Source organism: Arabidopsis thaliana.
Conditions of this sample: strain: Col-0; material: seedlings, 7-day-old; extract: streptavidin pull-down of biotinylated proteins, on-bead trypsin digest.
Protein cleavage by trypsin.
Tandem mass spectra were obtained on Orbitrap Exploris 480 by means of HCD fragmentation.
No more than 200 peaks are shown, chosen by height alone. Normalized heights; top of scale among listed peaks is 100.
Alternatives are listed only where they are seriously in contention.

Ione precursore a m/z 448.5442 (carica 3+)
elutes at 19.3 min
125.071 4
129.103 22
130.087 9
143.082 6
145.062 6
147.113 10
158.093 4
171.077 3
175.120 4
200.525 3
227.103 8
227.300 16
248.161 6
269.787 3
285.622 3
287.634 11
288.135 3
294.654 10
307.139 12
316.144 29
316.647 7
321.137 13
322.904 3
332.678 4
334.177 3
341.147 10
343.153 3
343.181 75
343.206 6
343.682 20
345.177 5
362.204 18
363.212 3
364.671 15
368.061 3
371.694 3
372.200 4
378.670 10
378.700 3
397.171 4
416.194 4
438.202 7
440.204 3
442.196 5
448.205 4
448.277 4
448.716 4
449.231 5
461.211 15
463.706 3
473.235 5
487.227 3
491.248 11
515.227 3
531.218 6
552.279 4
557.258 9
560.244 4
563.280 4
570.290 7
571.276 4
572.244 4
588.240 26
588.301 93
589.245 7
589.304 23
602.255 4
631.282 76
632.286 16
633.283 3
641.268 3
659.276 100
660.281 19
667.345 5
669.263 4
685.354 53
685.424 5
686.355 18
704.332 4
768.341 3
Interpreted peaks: 147.113 y1 | 248.161 y2 | 362.204 y3 | 491.248 y4 | 588.301 y5 | 294.654 y5(2+) | 685.354 y6 | 343.181 y6(2+) | 378.700 y7(2+) | 145.062 b2 | 416.194 b4 | 531.218 b5 | 588.240 b6 | 659.276 b7 | 378.670 b8(2+) | 129.103 y1-18 | 130.087 y1-17 | 345.177 y3-17 | 473.235 y4-18 | 570.290 y5-18 | 571.276 y5-17 | 667.345 y6-18 | 334.177 y6-18(2+) | 285.622 b6-18(2+) | 641.268 b7-18 | 321.137 b7-18(2+) | 560.244 a6 | 631.282 a7 | 227.103 int. PE | 341.147 int. PEN | 438.202 int. PPEN | 442.196 int. PENT | 343.682 y6(2+) M+1 | 589.245 b6 M+1 | 589.304 y5 M+1 | 632.286 a7 M+1 | 660.281 b7 M+1 | 686.355 y6 M+1
Top candidate: GSDRDGAPPENTK, 99%
Molecular formula: C53H86N18O23; Theoretical neutral mass: 1342.6113 Da; Intensity explained: 75%; Backbone bonds with an ion: 10 of 12; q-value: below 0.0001; Precursor neutral mass: 1342.611 Da